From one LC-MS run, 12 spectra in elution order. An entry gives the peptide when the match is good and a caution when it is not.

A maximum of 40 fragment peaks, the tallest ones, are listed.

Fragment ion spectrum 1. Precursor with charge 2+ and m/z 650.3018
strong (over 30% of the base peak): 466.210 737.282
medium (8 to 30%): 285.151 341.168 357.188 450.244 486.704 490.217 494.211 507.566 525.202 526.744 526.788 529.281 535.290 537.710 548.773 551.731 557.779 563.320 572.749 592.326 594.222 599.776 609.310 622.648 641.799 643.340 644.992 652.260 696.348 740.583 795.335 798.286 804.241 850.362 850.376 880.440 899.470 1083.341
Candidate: VVNHLSC(cam)DEAR, 0.75
Matched peaks: 490.217 y4, 737.282 y6, 850.376 y7, 494.211 y8²⁺, 450.244 b4, 563.320 b5, 357.188 y3-H2O, 641.799 prec-NH3²⁺

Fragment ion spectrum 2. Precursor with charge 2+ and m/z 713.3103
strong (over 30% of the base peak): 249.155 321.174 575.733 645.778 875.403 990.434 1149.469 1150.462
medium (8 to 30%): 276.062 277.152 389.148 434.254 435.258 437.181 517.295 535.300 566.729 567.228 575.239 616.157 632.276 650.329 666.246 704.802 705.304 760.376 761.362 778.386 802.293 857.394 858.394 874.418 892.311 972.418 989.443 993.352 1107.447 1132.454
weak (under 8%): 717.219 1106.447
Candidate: YIC(cam)D(-h2o)NQDTISSK, 0.30
Matched peaks: 321.174 y3, 434.254 y4, 535.300 y5, 650.329 y6, 778.386 y7, 989.443 y9, 1149.469 y10, 575.239 y10²⁺, 277.152 b2, 437.181 b3, 517.295 y5-H2O, 760.376 y7-H2O, 761.362 y7-NH3, 874.418 y8-H2O, 875.403 y8-NH3, 972.418 y9-NH3, 1132.454 y10-NH3, 566.729 y10-NH3²⁺, 249.155 a2, 704.802 prec-NH3²⁺, 567.228 y10-NH3²⁺ M+1, 705.304 prec-NH3²⁺ M+1

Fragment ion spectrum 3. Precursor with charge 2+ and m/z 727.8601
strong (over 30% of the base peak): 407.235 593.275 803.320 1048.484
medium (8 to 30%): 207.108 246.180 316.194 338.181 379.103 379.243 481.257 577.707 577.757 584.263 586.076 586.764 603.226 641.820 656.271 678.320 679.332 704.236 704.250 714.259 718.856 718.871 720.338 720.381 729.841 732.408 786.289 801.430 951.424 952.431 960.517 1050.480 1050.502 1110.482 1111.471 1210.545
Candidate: VGIHPTC(cam)SEEVVK, 0.90
Stretches of unproven order: G2-I3, T6-E10, V12-K13
Matched peaks: 246.180 y2, 951.424 y8, 1048.484 y9, 593.275 y10²⁺, 678.320 y12²⁺, 407.235 b4, 1110.482 b10, 584.263 y10-H2O²⁺, 379.243 a4, 718.856 prec-H2O²⁺, 704.250 int. PTC(cam)SEE, 952.431 y8 M+1

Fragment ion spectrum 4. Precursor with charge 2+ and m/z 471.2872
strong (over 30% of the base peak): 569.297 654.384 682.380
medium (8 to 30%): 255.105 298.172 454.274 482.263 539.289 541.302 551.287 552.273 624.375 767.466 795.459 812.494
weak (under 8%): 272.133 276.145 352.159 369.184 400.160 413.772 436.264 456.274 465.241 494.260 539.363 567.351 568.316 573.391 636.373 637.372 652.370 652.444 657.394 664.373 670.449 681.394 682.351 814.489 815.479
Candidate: DRPLSILK, 0.99
Stretches of unproven order: none
Matched peaks: 573.391 y5, 670.449 y6, 413.772 y7²⁺, 272.133 b2, 369.184 b3, 482.263 b4, 569.297 b5, 682.380 b6, 795.459 b7, 255.105 b2-NH3, 352.159 b3-NH3, 465.241 b4-NH3, 551.287 b5-H2O, 552.273 b5-NH3, 276.145 b5-H2O²⁺, 664.373 b6-H2O, 454.274 a4, 541.302 a5, 654.384 a6, 767.466 a7, 298.172 int. PLS

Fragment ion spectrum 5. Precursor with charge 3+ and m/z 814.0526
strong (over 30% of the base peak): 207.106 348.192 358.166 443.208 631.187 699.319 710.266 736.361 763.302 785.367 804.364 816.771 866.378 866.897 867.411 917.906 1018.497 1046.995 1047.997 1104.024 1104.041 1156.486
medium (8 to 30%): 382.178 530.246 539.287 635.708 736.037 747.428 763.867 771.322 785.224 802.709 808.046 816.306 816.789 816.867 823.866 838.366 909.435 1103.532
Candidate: SFISSSVHQTSLHN(deam)SDTEHVVK, 0.20; or SFISSSVHQ(deam)TSLHNSDTEHVVK, 0.20
Same sequence; the site is what is uncertain.
Matched peaks, taking the likeliest candidate: 1046.995 y19²⁺, 1103.532 y20²⁺, 348.192 b3, 763.867 b14²⁺, 808.046 prec-H2O³⁺, 1104.041 y20²⁺ M+1

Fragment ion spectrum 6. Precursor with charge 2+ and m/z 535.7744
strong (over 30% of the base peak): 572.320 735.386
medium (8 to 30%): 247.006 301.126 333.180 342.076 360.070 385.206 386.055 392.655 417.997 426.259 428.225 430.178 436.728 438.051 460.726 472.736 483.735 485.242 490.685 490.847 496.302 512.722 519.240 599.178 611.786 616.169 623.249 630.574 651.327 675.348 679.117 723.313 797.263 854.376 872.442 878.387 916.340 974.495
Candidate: PTHYFIHR, 0.30
Matched peaks: 572.320 y4, 735.386 y5, 872.442 y6, 436.728 y6²⁺, 428.225 y6-NH3²⁺

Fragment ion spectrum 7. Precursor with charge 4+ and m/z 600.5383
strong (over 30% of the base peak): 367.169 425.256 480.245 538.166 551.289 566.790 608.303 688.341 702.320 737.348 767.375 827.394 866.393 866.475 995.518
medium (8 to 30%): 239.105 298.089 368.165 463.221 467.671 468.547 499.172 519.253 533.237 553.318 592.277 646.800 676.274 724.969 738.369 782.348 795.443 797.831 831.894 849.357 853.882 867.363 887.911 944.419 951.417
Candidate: QQQLQE(-h2o)ELQC(cam)HEAELQHLR, 0.65; or QQQLQEE(-h2o)LQC(cam)HEAELQHLR, 0.15
Same sequence; the site is what is uncertain.
Matched peaks, taking the likeliest candidate: 425.256 y3, 553.318 y4, 795.443 y6, 866.475 y7, 995.518 y8, 566.790 y9²⁺, 646.800 y10²⁺, 767.375 y12²⁺, 831.894 y13²⁺, 737.348 b6, 866.393 b7, 867.363 b14²⁺, 702.320 y11-NH3²⁺, 367.169 b3-H2O, 480.245 b4-H2O, 608.303 b5-H2O, 849.357 b7-NH3

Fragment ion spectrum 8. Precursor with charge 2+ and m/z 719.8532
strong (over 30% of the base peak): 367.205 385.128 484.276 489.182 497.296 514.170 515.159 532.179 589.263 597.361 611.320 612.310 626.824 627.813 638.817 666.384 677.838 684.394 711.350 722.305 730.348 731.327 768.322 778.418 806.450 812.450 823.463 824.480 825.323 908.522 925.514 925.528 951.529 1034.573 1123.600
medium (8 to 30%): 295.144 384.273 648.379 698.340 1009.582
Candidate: unidentified

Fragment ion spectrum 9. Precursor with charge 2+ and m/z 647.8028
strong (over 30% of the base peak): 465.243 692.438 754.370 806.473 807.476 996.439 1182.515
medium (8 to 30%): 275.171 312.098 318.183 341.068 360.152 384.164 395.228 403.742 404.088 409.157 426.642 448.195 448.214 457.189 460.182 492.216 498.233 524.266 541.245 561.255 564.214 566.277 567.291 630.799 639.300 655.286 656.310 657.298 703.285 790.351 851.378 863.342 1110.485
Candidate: not identified

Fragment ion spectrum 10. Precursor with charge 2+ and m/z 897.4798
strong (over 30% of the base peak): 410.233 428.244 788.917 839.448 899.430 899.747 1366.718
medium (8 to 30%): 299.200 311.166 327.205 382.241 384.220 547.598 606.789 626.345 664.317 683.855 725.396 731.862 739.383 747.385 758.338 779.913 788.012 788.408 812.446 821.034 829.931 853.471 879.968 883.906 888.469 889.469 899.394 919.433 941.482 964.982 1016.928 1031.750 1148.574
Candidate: VGGLTPSLSEPHSTLVTV, 0.60
Matched peaks: 853.471 y8, 1366.718 y13, 683.855 y13²⁺, 327.205 b4, 428.244 b5, 812.446 b9, 941.482 b10, 788.408 b16²⁺, 725.396 y14-H2O²⁺, 410.233 b5-H2O, 829.931 b17-H2O²⁺, 888.469 prec-H2O²⁺

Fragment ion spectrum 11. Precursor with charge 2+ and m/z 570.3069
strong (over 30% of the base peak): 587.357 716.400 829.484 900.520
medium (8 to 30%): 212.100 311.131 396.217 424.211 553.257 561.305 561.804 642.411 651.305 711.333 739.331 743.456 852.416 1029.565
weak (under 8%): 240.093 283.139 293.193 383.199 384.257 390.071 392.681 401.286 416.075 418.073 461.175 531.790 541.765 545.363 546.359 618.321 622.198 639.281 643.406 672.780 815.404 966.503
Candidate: QE(-h2o)ALEWLIR, 0.75
Matched peaks: 401.286 y3, 587.357 y4, 716.400 y5, 829.484 y6, 900.520 y7, 240.093 b2, 311.131 b3, 424.211 b4, 553.257 b5, 739.331 b6, 852.416 b7, 384.257 y3-NH3, 212.100 a2, 283.139 a3, 396.217 a4, 711.333 a6, 561.305 prec-H2O²⁺, 561.804 prec-H2O²⁺ M+1

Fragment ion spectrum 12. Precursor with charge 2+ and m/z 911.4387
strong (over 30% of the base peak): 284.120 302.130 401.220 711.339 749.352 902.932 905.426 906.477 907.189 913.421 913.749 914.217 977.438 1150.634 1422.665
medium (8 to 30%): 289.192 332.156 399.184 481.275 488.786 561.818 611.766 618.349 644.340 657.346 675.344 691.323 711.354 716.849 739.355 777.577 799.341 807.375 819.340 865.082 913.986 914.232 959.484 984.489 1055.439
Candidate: ATEVPFSIATDNLQC(cam)R, 0.30
Matched peaks: 977.438 y8, 711.339 y12²⁺, 302.130 b3, 284.120 b3-H2O, 902.932 prec-NH3²⁺

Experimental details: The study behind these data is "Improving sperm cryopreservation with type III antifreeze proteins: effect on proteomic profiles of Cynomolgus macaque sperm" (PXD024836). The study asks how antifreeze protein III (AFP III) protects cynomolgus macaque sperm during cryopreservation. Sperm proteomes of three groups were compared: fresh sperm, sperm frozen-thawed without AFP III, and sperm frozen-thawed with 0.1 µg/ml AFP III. Washed sperm were sonicated in lysis buffer, and protein was quantified by BCA and digested with trypsin. Peptides were separated on a 25 cm C18 column with a nanoElute UHPLC and analysed label-free on a timsTOF Pro in PASEF mode. Sample details: organism: Macaca fascicularis; material: sperm. Proteolytic enzyme: trypsin. Run on timsTOF Pro.